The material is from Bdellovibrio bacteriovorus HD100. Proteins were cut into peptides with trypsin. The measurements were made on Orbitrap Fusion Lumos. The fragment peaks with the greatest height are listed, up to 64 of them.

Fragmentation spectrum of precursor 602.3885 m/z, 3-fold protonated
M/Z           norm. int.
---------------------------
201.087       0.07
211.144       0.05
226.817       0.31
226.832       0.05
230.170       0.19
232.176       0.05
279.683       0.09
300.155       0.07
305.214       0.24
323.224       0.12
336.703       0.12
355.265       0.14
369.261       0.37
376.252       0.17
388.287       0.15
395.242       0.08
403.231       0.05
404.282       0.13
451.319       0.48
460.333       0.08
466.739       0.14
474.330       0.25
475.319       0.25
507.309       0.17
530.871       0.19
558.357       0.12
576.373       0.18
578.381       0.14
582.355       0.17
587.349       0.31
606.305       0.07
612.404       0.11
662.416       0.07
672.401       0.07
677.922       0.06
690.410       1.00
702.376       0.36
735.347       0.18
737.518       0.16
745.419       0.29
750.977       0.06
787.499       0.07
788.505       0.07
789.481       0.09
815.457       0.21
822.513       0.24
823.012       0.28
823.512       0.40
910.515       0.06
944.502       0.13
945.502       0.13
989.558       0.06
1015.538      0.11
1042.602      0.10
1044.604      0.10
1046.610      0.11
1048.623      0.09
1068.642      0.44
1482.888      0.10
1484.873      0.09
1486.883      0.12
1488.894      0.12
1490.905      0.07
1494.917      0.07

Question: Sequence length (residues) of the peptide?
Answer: The peptide has 7 residues.

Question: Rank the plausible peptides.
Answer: [TMTpro]-K[TMTpro]PLIYMK[TMTpro]
Posterior probability: 0.95

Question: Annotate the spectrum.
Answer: 305.214: cleaved tag, 369.261: b1++, 451.319: y1, 474.330: b3++, 530.871: b4++, 582.355: y2, 612.404: b5++, 677.922: b6++, 737.518: b1, 745.419: y3, 1068.642: y6